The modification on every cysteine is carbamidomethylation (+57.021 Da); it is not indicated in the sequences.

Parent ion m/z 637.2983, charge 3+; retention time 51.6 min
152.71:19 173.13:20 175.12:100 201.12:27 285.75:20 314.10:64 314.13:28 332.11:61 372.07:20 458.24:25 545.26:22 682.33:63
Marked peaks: 175.12 (y1), 314.10 (b3-H2O), 314.13 (int. PSE), 332.11 (b3), 458.24 (y4), 545.26 (y5), 682.33 (y6)
Assignment: ESDIPSELDEIHSAPDR (fairly confident, 90%)
Chemical formula: C79H124N22O33
Monoisotopic mass: 1908.8701 Da
Explained intensity: 77%
Cleavages seen: 5 of 16
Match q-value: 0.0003
Observed mass: 1908.873 Da
Order not shown by the fragments: E1-D3, I4-I11, A14-D16

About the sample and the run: Species sampled: Microbacterium sp. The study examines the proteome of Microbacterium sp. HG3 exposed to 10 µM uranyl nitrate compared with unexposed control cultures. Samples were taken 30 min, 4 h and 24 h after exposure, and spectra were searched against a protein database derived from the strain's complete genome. Enzymatic digestion was performed using trypsin. These spectra were measured on Q Exactive HF.